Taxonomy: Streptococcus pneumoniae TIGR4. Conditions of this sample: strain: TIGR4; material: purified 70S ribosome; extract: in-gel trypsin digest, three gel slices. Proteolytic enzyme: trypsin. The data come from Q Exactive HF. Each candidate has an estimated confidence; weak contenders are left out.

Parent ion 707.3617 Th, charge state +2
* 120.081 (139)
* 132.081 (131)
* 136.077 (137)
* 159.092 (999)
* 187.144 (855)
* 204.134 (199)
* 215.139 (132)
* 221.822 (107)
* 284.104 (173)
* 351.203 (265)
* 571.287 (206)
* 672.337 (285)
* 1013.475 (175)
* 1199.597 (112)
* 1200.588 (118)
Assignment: TLWNNLTGYFGK (confidence 0.90)
Mods: none
Error: -0.0 ppm
Source protein: Ribosomal RNA small subunit methyltransferase A (rsmA, Q97NN5)
Taxon: Streptococcus pneumoniae
Order not fixed by the main ion series: T1-L2, W3-L6, G8-Y9, G11-K12
Annotation:
y2 +GK	204.13
y3 +F	351.20
y5 +GY	571.29
y6 +T	672.34
b2 +TL	215.14
a2	187.14
Imm-F	120.08
Imm-Y	136.08
Imm-W	159.09